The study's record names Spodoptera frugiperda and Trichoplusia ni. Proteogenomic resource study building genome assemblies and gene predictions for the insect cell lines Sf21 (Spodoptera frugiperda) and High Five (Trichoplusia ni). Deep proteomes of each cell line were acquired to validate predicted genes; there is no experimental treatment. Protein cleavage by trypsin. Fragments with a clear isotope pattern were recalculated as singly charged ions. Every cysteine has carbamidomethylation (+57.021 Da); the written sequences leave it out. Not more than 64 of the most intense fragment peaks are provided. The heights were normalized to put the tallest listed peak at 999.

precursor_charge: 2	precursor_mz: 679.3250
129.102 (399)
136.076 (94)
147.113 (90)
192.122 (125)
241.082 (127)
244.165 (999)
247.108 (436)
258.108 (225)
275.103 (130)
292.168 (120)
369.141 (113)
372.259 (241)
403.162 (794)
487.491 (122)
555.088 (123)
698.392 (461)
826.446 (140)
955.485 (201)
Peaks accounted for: 244.17 is y2, 403.16 is b3, 698.39 is y5, 247.11 is a2, 129.10 is y1-H2O, 372.26 is y3, 258.11 is QE internal, 955.49 is y7, 826.45 is y6, 275.10 is b2, 136.08 is immonium Y, 147.11 is y1
Rank 1: (pyro)-QYQEQYYKPK (prob. 0.99)
Modified residues: cyclisation to pyroglutamate on the N-terminus | Bonds covered: 7 of 9 | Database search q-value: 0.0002 | Source protein: LIM and SH3 domain protein Lasp (LOC113500321, A0A7E5W8R7) | Taxon: Trichoplusia ni